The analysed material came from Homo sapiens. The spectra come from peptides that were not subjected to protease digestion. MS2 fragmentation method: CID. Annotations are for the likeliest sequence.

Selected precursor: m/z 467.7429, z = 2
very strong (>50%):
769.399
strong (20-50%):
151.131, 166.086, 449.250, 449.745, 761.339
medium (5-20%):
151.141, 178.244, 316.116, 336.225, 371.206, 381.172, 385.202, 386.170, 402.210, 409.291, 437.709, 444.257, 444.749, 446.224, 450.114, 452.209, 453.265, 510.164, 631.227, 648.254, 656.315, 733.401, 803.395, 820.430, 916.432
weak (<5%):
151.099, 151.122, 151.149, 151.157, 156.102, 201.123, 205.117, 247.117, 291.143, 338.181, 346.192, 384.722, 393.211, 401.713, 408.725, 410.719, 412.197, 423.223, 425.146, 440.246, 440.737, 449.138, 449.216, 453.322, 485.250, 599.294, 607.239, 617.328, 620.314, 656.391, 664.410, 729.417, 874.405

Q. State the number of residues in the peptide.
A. Residue count: 9.

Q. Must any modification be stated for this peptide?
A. None.

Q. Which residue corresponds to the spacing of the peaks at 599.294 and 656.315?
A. Subtraction gives 57.021, which matches the residue mass of glycine (G) (57.021).

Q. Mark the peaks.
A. y1 = 166.086 | y4 = 393.211 | b3 = 338.181 | b4 = 485.250 | b6 = 599.294 | b7 = 656.315 | b8 = 769.399 | b8++ = 385.202 | b6-H2O++ = 291.143

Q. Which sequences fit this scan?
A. SHIFGGGLF (0.99)

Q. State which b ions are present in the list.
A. b3, b4, b6, b7 and b8.

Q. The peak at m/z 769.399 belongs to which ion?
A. The ion observed at m/z 769.399 is b8. It represents the first 8 residues (SHIFGGGL), charge 1+.